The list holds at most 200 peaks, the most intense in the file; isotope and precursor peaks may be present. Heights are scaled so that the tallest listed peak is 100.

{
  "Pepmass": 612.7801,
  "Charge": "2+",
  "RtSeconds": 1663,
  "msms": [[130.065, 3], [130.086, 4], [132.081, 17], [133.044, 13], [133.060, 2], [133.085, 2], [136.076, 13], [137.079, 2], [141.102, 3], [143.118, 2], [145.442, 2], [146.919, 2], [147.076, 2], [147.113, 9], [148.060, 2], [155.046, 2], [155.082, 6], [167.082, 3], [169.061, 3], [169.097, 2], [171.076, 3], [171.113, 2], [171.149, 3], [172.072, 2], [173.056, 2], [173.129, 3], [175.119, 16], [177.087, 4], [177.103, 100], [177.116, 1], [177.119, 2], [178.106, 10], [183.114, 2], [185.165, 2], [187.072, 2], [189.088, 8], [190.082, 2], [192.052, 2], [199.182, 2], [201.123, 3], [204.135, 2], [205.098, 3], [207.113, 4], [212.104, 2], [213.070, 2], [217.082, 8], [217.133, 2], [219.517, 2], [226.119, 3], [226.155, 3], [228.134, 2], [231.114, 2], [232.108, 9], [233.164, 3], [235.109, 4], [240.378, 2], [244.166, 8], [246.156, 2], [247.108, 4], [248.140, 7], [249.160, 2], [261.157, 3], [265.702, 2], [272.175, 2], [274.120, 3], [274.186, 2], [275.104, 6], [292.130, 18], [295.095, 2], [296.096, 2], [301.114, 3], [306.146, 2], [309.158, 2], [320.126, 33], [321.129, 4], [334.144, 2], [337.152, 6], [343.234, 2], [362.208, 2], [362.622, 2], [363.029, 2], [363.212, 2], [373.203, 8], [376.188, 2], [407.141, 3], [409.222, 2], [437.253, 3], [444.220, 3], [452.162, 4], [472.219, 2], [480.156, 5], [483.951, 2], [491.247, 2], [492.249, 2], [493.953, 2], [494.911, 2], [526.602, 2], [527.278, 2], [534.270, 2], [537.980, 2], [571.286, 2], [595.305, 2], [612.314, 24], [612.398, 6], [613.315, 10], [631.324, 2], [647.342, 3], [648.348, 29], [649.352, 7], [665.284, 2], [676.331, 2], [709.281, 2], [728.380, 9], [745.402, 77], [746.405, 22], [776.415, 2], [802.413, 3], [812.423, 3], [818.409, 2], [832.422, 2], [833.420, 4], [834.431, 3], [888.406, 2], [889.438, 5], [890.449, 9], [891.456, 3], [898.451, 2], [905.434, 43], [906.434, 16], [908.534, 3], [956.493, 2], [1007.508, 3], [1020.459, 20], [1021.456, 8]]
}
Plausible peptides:
#1 (cam)-FDC(cam)PPNYVR (good, 90%)
Formula: C54H77N15O16S
Calculated mass: 1223.5393 Da
Matched intensity: 59%
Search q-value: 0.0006
Protein match: Fibulin-2 (Fbln2, P37889)
Taxon: Mus musculus
Precursor neutral mass: 1223.546 Da
What each peak is:
m/z 133.044: Imm-C(cam)
m/z 136.076: Imm-Y
m/z 137.079: Imm-Y isotope
m/z 175.119: y1+
m/z 177.103: a1+
m/z 178.106: a1+ isotope
m/z 205.098: b1+
m/z 212.104: internal PN
m/z 274.186: y2+
m/z 292.130: a2+
m/z 309.158: internal PPN
m/z 320.126: b2+
m/z 321.129: b2+ isotope
m/z 373.203: y6++
m/z 437.253: y3+
m/z 452.162: a3+
m/z 472.219: internal PPNY
m/z 480.156: b3+
m/z 534.270: y4-NH3+
m/z 571.286: internal PPNYV
m/z 631.324: y5-NH3+
m/z 648.348: y5+
m/z 649.352: y5+ isotope
m/z 728.380: y6-NH3+
m/z 745.402: y6+
m/z 746.405: y6+ isotope
m/z 888.406: y7-NH3+
m/z 905.434: y7+
m/z 906.434: y7+ isotope
m/z 1020.459: y8+
m/z 1021.456: y8+ isotope

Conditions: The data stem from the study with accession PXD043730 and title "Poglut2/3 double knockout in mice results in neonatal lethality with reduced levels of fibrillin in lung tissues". Sample source (organism): Mus musculus. The digestion used trypsin. Mass spectrometer Q Exactive, fragmentation HCD.